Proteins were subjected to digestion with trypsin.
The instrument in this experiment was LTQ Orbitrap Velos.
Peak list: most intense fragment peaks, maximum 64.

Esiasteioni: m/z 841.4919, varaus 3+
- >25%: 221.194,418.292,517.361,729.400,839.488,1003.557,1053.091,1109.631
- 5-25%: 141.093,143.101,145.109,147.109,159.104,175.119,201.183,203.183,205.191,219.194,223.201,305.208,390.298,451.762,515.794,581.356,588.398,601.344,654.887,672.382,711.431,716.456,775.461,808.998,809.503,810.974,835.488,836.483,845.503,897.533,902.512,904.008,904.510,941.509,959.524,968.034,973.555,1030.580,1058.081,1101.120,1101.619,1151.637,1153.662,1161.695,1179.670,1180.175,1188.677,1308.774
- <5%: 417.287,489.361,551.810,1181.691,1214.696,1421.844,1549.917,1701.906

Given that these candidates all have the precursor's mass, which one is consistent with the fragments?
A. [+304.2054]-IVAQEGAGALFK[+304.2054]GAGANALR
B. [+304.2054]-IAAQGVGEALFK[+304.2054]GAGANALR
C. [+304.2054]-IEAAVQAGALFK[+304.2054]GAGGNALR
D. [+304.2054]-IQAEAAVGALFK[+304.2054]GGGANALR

It is A, [+304.2054]-IVAQEGAGALFK[+304.2054]GAGANALR. Count of matched b and y ions: 29 for A, 16 for B, 3 for C and 4 for D.

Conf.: 0.99
Peak identities:
  175.119 y(1)
  390.298 a(1)
  418.292 b(1)
  489.361 a(2)
  517.361 b(2)
  581.356 y(9)^2
  588.398 b(3)
  601.344 y(6)
  654.887 y(10)^2
  672.382 y(7)
  711.431 y(11)^2
  716.456 b(4)
  729.400 y(8)
  775.461 y(13)^2
  810.974 y(14)^2
  835.488 parent-18^3
  839.488 y(15)^2
  845.503 b(5)
  897.533 b(12)^2
  902.512 b(6)
  904.008 y(16)^2
  904.510 y(16)^2 iso1
  959.524 y(17)-17^2
  968.034 y(17)^2
  973.555 b(7)
  1003.557 y(18)^2
  1030.580 b(8)
  1053.091 y(19)^2
  1101.619 b(9)
  1109.631 b(18)-17^2
  1161.695 y(9)
  1214.696 b(10)
  1308.774 y(10)
  1421.844 y(11)
  1549.917 y(13)